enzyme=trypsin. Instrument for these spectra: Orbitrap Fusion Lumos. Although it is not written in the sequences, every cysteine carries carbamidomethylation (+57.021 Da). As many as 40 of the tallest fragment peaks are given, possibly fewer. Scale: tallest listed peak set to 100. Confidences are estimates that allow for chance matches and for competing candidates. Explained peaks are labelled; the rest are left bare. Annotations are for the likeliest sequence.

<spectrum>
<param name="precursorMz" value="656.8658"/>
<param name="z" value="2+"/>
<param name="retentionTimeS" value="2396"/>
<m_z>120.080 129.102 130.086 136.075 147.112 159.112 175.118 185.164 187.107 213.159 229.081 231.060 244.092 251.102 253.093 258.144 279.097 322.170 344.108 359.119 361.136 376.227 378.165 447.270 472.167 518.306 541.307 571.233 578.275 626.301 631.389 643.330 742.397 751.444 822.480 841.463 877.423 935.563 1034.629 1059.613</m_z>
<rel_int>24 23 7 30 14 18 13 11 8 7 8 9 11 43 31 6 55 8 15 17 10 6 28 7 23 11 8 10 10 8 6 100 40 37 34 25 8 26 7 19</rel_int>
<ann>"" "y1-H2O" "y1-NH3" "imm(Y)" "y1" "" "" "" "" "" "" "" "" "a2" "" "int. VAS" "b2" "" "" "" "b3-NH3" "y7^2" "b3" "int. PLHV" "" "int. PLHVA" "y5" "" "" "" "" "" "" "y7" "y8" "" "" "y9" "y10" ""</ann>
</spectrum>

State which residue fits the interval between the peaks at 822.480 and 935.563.
The gap comes to 113.083. The residue that fits is leucine or isoleucine (L/I), residue mass 113.084.

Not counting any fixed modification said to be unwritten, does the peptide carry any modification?
Yes. On the peptide: deamidation on N1.

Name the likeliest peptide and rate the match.
1) N[+0.9840]YVIAPLHVASK (good, 95%)

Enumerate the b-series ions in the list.
b2 and b3.